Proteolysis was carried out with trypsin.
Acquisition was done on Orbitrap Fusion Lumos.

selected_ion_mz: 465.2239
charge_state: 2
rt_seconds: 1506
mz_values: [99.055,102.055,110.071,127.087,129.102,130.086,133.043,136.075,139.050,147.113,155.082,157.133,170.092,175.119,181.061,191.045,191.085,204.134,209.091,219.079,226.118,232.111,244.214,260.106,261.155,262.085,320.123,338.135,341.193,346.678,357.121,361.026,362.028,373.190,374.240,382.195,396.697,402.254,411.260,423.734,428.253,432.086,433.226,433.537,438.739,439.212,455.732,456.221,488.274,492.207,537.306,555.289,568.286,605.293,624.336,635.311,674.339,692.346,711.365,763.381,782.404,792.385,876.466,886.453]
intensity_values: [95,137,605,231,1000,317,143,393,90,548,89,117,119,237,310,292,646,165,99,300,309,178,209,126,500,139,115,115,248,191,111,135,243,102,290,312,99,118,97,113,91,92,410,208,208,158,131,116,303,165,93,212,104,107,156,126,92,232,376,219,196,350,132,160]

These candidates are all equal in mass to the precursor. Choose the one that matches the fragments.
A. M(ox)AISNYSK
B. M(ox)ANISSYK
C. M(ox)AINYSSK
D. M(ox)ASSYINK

The peptide is M(ox)ASSYINK (D). b and y ions that find a matching peak: 4 for A, 4 for B, 4 for C and 8 for D.

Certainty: 99%
Ion assignments: [(147.113, "y1"), (261.155, "y2"), (374.240, "y3"), (537.306, "y4"), (624.336, "y5"), (711.365, "y6"), (782.404, "y7"), (219.079, "b2"), (129.102, "y1-H2O"), (130.086, "y1-NH3"), (155.082, "b2-CH4SO"), (492.207, "b5-CH4SO"), (605.293, "b6-CH4SO"), (191.085, "a2"), (433.226, "precursor-CH4SO^2+"), (456.221, "precursor-H2O^2+"), (320.123, "SSY-H2O internal"), (338.135, "SSY internal"), (136.075, "immonium Y")]
Probable co-eluting peptide: NM(ox)C(cam)VIAHVDHGK [z=3] - y2 204.134, b2 262.085, y3 341.193, y5 555.289, y6 692.346, y7 763.381, y8 876.466